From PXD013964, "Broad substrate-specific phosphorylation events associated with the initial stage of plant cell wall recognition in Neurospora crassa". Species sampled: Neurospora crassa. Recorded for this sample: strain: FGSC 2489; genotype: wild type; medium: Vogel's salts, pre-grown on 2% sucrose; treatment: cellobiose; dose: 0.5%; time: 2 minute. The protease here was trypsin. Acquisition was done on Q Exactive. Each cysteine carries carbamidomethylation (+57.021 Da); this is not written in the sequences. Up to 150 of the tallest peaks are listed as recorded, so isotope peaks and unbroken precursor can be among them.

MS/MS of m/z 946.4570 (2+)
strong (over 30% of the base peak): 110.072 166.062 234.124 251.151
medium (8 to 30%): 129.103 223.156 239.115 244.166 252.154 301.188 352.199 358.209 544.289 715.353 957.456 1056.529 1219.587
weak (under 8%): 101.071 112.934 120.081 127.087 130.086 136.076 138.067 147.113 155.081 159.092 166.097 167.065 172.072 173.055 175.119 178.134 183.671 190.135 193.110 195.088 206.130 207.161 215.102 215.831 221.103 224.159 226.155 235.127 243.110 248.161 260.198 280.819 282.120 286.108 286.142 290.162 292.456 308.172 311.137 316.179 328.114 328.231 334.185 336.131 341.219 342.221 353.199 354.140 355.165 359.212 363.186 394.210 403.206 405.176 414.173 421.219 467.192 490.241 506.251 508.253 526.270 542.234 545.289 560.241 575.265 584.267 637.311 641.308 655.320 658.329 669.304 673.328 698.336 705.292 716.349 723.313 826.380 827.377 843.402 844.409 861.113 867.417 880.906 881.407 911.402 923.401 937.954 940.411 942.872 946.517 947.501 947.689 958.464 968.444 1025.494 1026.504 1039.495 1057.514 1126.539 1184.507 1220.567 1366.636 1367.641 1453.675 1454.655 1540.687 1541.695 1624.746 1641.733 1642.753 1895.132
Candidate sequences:
1. IHTSSFYVNQGNWGGPK 99%
PTMs: none
Precursor mass error: -1.0 ppm
Intensity explained: 64%
Taxon: Neurospora crassa
Precursor neutral mass: 1890.899 Da
Residues whose order the peaks leave open: I1-H2, S5-F6
Peak assignments:
ion	m/z
Imm-Q	101.071
Imm-H	110.072
Imm-F	120.081
GP-CO internal	127.087
y1-H2O	129.103
y1-NH3	130.086
Imm-Y	136.076
y1	147.113
GP internal	155.081
Imm-W	159.092
GN internal	172.072
HT-H2O internal	221.103
a2	223.156
a2 M+1	224.159
y2-H2O	226.155
HT internal	239.115
NQ internal	243.110
y2	244.166
b2	251.151
b2 M+1	252.154
y3	301.188
FY internal	311.137
b3-H2O	334.185
b3	352.199
b3 M+1	353.199
y4	358.209
y4 M+1	359.212
NQGN internal	414.173
b4-H2O	421.219
b5-H2O	508.253
y5	544.289
y5 M+1	545.289
y6-NH3	641.308
b6-H2O	655.320
y6	658.329
b6	673.328
y7	715.353
y8-NH3	826.380
y8-NH3 M+1	827.377
y8	843.402
y8 M+1	844.409
y16-H2O++	880.906
y16-NH3++	881.407
parent-NH3++	937.954
y9	957.456
y9 M+1	958.464
y10-NH3	1039.495
y10	1056.529
y11	1219.587
y13	1453.675
y15-NH3	1624.746